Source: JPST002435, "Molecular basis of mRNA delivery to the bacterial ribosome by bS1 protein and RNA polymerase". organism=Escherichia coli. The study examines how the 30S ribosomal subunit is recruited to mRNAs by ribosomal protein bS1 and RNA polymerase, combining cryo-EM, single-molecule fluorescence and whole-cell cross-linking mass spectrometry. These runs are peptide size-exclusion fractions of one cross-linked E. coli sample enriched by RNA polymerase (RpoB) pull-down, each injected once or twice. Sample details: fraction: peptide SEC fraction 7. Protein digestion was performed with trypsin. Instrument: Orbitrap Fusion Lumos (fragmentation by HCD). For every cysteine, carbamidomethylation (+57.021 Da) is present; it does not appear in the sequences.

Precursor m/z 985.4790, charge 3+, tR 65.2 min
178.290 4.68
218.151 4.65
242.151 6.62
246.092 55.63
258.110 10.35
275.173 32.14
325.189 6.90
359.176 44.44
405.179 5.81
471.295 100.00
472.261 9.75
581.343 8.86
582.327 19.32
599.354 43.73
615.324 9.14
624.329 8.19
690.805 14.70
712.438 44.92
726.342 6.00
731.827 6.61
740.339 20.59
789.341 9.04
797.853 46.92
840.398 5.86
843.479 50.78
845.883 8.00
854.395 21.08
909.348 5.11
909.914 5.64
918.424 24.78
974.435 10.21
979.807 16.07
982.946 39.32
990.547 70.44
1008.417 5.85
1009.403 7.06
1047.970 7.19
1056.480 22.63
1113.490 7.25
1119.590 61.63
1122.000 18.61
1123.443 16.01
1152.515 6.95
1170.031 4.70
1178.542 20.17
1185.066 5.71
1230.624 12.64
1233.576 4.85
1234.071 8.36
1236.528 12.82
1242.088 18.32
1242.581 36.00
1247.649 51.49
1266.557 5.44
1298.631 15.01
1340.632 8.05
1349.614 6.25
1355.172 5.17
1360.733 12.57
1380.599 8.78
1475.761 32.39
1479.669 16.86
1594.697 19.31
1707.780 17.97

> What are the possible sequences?
1) MNIINGGEHADNNVDIQEFMIQPVGAK (firm, 99%)

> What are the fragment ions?
* 471.295 = y5
* 990.547 = y9
* 1119.590 = y10
* 246.092 = b2
* 1247.649 = y11
* 843.479 = y8
* 797.853 = b15^2
* 712.438 = y7
* 359.176 = b3
* 599.354 = y6
* 982.946 = b18^2
* 1242.581 = b22^2
* 1475.761 = y13
* 275.173 = y3
* 918.424 = b17^2
* 1056.480 = b19^2
* 854.395 = b16^2
* 740.339 = b14^2
* 1178.542 = b21^2
* 582.327 = y6-17
* 1594.697 = b15
* 1122.000 = b20^2
* 1242.088 = y23^2
* 1707.780 = b16
* 1479.669 = b14
* 979.807 = precursor-17^3
* 1298.631 = y24^2
* 690.805 = b13^2
* 1230.624 = y11-17
* 1360.733 = y12
* 258.110 = internal-QE
* 974.435 = b18-17^2
* 472.261 = b4
* 615.324 = y11-18^2
* 789.341 = b15-17^2
* 1380.599 = b13
* 1234.071 = b22-18^2 isotope
* 624.329 = y11^2
* 1340.632 = b24^2
* 845.883 = b16-17^2
* 1113.490 = b20-17^2
* 1047.970 = b19-17^2
* 1152.515 = b11
* 325.189 = internal-QPV
* 242.151 = internal-IQ
* 731.827 = b14-17^2
* 405.179 = internal-QEF
* 1185.066 = y22^2
* 909.914 = b17-17^2
* 1266.557 = b12
* 1355.172 = y25^2
* 1233.576 = b22-18^2
* 1170.031 = b21-17^2
* 218.151 = y2

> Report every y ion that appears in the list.
y2, y3, y5, y6, y7, y8, y9, y10, y11, y12, y13, y22, y23, y24 and y25.

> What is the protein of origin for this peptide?
Enolase (eno, P0A6Q1), residues 151 to 177.

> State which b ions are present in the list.
b2, b3, b4, b11, b12, b13, b14, b15, b16, b17, b18, b19, b20, b21, b22 and b24.